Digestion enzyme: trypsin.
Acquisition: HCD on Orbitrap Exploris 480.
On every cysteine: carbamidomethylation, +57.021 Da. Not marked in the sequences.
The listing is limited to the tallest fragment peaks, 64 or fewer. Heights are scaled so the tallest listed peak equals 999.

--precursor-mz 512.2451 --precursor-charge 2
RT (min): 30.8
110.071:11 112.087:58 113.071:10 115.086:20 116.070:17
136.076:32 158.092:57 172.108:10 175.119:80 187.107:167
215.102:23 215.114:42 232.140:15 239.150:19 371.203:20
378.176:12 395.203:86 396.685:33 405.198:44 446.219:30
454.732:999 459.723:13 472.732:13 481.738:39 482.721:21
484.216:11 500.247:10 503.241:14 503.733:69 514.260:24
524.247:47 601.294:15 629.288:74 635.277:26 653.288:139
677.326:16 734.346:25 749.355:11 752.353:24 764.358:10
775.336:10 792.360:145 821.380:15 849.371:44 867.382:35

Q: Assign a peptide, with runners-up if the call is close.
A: DVREEYGR
Certainty: 0.99

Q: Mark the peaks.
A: 175.119: y1 | 232.140: y2 | 395.203: y3 | 524.247: y4 | 653.288: y5 | 405.198: y6(2+) | 454.732: y7(2+) | 215.102: b2 | 371.203: b3 | 500.247: b4 | 629.288: b5 | 849.371: b7 | 158.092: y1-NH3 | 215.114: y2-NH3 | 378.176: y3-NH3 | 635.277: y5-H2O | 446.219: y7-NH3(2+) | 187.107: a2 | 601.294: a5 | 821.380: a7 | 503.241: prec-H2O(2+) | 503.733: prec-NH3(2+) | 514.260: int VREE | 112.087: Imm-R-NH3 | 136.076: Imm-Y

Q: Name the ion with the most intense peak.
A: m/z 454.732, ion y7(2+), the last 7 residues (VREEYGR), charge 2+.